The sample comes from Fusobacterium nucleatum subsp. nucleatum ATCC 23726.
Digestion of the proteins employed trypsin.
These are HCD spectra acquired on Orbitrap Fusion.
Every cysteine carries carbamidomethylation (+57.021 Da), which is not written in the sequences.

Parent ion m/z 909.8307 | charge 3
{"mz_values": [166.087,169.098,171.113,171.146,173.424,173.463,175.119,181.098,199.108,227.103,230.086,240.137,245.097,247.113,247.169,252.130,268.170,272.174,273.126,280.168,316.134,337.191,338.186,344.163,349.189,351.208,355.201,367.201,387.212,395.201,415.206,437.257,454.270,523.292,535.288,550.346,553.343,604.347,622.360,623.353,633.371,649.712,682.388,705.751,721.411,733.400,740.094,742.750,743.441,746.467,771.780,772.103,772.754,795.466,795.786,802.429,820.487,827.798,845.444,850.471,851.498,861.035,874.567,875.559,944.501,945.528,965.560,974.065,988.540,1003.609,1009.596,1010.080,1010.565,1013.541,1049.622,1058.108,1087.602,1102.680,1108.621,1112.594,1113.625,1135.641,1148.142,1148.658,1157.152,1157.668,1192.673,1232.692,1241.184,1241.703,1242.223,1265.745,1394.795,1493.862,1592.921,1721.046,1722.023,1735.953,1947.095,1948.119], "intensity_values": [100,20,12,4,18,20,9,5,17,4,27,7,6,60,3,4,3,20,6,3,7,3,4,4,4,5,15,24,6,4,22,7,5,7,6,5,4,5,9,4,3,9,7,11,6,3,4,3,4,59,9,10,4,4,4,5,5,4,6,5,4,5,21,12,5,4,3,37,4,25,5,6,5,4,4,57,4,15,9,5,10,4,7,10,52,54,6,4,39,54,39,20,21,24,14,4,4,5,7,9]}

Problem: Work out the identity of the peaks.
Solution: 175.119 y1 +R; 338.186 y2 +Y; 437.257 y3 +V; 550.346 y4 +I; 746.467 y6 +PV; 874.567 y7 +K; 1003.609 y8 +E; 1102.680 y9 +V; 1265.745 y10 +Y; 633.371 y10++; 1394.795 y11 +E; 1493.862 y12 +V; 1592.921 y13 +V; 1721.046 y14 +K; 1947.095 y16 +PE; 974.065 y16++; 1009.596 y17++ +A; 1058.108 y18++ +P; 1108.621 y19++ +T; 1157.152 y20++ +P; 1192.673 y21++ +A; 1241.184 y22++ +P; 247.113 b2 +VM[Oxidation]; 344.163 b3 +P; 415.206 b4 +A; 965.560 y16-NH3++; 1148.142 y20-H2O++; 1148.658 y20-NH3++; 1232.692 y22-NH3++; 280.168 b3-CH4SO; 351.208 b4-CH4SO; 387.212 a4; 169.098 PA internal; 171.113 PT-CO internal; 181.098 PT-H2O internal; 199.108 PT internal; 227.103 PE internal; 245.097 M[Oxidation]P internal; 316.134 M[Oxidation]PA internal; 337.191 PEK-H2O internal; 355.201 PEK internal; 367.201 PAPT internal; 454.270 PEKV internal; 523.292 PAPEK internal; 553.343 PEKVV internal; 622.360 PAPEKV internal; 682.388 PEKVVE internal

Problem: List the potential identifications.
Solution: VM[Oxidation]PAPTPAPEKVVEYVEKPVIVYR, 99%

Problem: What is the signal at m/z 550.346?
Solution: The peak at m/z 550.346 is the ion y4, which here means the last 4 residues (IVYR), charge 1+.